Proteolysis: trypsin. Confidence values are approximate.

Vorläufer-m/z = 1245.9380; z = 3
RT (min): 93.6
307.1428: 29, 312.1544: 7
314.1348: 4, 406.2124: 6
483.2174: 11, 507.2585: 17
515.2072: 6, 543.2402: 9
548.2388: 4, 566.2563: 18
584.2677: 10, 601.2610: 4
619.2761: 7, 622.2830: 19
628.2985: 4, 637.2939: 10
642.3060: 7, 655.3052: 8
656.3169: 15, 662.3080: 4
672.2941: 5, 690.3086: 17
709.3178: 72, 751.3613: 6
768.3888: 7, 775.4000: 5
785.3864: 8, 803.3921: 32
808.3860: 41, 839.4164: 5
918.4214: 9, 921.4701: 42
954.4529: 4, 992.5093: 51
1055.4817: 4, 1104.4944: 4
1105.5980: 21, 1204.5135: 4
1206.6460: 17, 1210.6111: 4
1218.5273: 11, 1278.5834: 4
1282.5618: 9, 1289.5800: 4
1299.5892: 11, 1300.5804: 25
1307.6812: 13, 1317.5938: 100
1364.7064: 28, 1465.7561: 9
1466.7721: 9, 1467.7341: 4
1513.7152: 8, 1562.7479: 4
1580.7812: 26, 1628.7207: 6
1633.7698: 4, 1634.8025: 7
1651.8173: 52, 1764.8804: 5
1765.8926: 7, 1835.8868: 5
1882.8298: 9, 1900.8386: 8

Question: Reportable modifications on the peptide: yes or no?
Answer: Yes. To report: deamidation on N9 and carbamidomethylation on C36.

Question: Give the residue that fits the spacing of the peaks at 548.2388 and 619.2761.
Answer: The gap amounts to 71.0373; the matching residue is alanine (A) at residue mass 71.0371.

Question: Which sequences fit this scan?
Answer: FPSESAAIN[Deamidated]GENVPVDGNTAIADTGTTLALVSDTVC[Carbamidomethyl]K
Probability correct: 0.98

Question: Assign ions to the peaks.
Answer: 307.1428 y2; 312.1544 PVD internal; 314.1348 PSE internal; 406.2124 y3; 483.2174 PVDGN internal; 507.2585 y4; 543.2402 PSESAA internal; 548.2388 b5; 584.2677 PVDGNT internal; 601.2610 b6-H2O; 619.2761 b6; 622.2830 y5; 672.2941 b7-H2O; 690.3086 b7; 709.3178 y6; 775.4000 a8; 785.3864 b8-H2O; 803.3921 b8; 808.3860 y7; 918.4214 b9; 921.4701 y8; 992.5093 y9; 1105.5980 y10; 1206.6460 y11; 1218.5273 b12; 1299.5892 b13-H2O; 1307.6812 y12; 1317.5938 b13; 1364.7064 y13; 1465.7561 y14; 1466.7721 y14 isotope; 1513.7152 b15; 1580.7812 y15; 1634.8025 y16-NH3; 1651.8173 y16; 1882.8298 b19-H2O; 1900.8386 b19

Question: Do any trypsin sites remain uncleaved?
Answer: It has none.